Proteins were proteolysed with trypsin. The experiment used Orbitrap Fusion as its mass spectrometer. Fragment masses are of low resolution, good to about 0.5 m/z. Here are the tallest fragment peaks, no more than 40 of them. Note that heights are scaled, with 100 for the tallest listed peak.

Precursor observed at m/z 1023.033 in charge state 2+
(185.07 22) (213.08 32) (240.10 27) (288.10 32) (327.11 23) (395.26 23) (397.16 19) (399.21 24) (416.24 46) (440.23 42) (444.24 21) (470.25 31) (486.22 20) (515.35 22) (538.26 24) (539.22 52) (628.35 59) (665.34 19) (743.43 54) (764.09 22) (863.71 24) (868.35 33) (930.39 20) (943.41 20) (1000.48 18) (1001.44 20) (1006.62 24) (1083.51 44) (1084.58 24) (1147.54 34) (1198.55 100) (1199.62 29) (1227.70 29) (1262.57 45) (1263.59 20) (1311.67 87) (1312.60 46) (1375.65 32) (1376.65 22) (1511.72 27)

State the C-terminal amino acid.
Arginine, i.e. R.

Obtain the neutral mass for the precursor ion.
Applying (m/z − 1.00728) × 2 yields 2044.051 Da.

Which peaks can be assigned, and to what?
y2 = 288.10; y3 = 416.24; y4 = 515.35; y5 = 628.35; y6 = 743.43; y8 = 1000.48; y9 = 1147.54; y10 = 1262.57; y11 = 1375.65; b2 = 213.08; b4 = 470.25; y3-NH3 = 399.21; b5-H2O = 539.22; a2 = 185.07; y10 iso1 = 1263.59; y11 iso1 = 1376.65

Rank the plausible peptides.
VLEQSIIDM[Oxidation]QEDLVQLR, 99%

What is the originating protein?
Phage shock protein A, PspA (Tery_4082, Q10XD3), residues 28 to 44.

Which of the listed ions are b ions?
b2 and b4.

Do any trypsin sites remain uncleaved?
No.